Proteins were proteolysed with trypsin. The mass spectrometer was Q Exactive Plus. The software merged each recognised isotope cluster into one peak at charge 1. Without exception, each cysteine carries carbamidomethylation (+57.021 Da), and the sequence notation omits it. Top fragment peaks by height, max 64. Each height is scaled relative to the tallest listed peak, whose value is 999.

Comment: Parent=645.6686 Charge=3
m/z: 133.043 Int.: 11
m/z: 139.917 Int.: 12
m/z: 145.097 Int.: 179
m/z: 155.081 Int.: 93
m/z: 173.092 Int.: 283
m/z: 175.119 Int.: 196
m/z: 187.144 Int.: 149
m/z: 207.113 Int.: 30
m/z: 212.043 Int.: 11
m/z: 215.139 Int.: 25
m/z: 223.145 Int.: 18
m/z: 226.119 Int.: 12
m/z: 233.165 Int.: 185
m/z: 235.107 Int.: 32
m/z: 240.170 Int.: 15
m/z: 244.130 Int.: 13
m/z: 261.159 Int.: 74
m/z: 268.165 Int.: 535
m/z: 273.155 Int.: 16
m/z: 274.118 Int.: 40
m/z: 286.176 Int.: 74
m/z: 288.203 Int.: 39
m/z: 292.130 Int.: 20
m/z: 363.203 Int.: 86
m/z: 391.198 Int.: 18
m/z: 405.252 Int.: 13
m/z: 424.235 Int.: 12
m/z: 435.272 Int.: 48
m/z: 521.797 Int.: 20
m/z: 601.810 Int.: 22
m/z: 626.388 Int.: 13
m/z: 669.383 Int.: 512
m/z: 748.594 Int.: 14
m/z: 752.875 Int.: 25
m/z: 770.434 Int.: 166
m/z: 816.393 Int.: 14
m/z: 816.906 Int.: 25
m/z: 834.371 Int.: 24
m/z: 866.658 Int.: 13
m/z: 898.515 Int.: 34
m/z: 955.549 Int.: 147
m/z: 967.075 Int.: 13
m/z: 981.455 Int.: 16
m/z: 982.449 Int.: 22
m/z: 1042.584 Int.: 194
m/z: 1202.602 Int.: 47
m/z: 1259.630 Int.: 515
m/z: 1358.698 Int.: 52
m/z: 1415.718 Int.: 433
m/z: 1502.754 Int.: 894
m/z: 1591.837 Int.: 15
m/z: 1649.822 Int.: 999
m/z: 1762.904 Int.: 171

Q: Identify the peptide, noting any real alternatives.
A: ATIFSGVGCSGKTPHFIR - 0.99

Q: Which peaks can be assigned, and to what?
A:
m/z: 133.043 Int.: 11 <imm(C(cam))>
m/z: 139.917 Int.: 12 <unknown>
m/z: 145.097 Int.: 179 <a2>
m/z: 155.081 Int.: 93 <b2-H2O>
m/z: 173.092 Int.: 283 <b2>
m/z: 175.119 Int.: 196 <y1>
m/z: 187.144 Int.: 149 <internal TI-CO>
m/z: 207.113 Int.: 30 <internal FS-CO>
m/z: 212.043 Int.: 11 <unknown>
m/z: 215.139 Int.: 25 <internal TI>
m/z: 223.145 Int.: 18 <unknown>
m/z: 226.119 Int.: 12 <internal SGV-H2O>
m/z: 233.165 Int.: 185 <internal IF-CO>
m/z: 235.107 Int.: 32 <internal FS>
m/z: 240.170 Int.: 15 <unknown>
m/z: 244.130 Int.: 13 <internal SGV>
m/z: 261.159 Int.: 74 <internal IF>
m/z: 268.165 Int.: 535 <b3-H2O>
m/z: 273.155 Int.: 16 <internal SGK>
m/z: 274.118 Int.: 40 <internal FSG-H2O>
m/z: 286.176 Int.: 74 <b3>
m/z: 288.203 Int.: 39 <y2>
m/z: 292.130 Int.: 20 <internal FSG>
m/z: 363.203 Int.: 86 <unknown>
m/z: 391.198 Int.: 18 <internal FSGV>
m/z: 405.252 Int.: 13 <unknown>
m/z: 424.235 Int.: 12 <unknown>
m/z: 435.272 Int.: 48 <y3>
m/z: 521.797 Int.: 20 <y9^2+>
m/z: 601.810 Int.: 22 <y10^2+>
m/z: 626.388 Int.: 13 <unknown>
m/z: 669.383 Int.: 512 <y5>
m/z: 748.594 Int.: 14 <unknown>
m/z: 752.875 Int.: 25 <unknown>
m/z: 770.434 Int.: 166 <y6>
m/z: 816.393 Int.: 14 <unknown>
m/z: 816.906 Int.: 25 <y15-NH3^2+>
m/z: 834.371 Int.: 24 <unknown>
m/z: 866.658 Int.: 13 <unknown>
m/z: 898.515 Int.: 34 <unknown>
m/z: 955.549 Int.: 147 <y8>
m/z: 967.075 Int.: 13 <unknown>
m/z: 981.455 Int.: 16 <unknown>
m/z: 982.449 Int.: 22 <unknown>
m/z: 1042.584 Int.: 194 <y9>
m/z: 1202.602 Int.: 47 <y10>
m/z: 1259.630 Int.: 515 <y11>
m/z: 1358.698 Int.: 52 <y12>
m/z: 1415.718 Int.: 433 <y13>
m/z: 1502.754 Int.: 894 <y14>
m/z: 1591.837 Int.: 15 <unknown>
m/z: 1649.822 Int.: 999 <y15>
m/z: 1762.904 Int.: 171 <y16>

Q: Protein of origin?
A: 2:oxoacid-ferredoxin oxidoreductase, beta subunit (NVIE_029490, A0A060HW13), residues 43 to 60.

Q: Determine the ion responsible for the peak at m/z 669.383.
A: The annotation at m/z 669.383 is y5, which stands for the last 5 residues (PHFIR), charge 1+.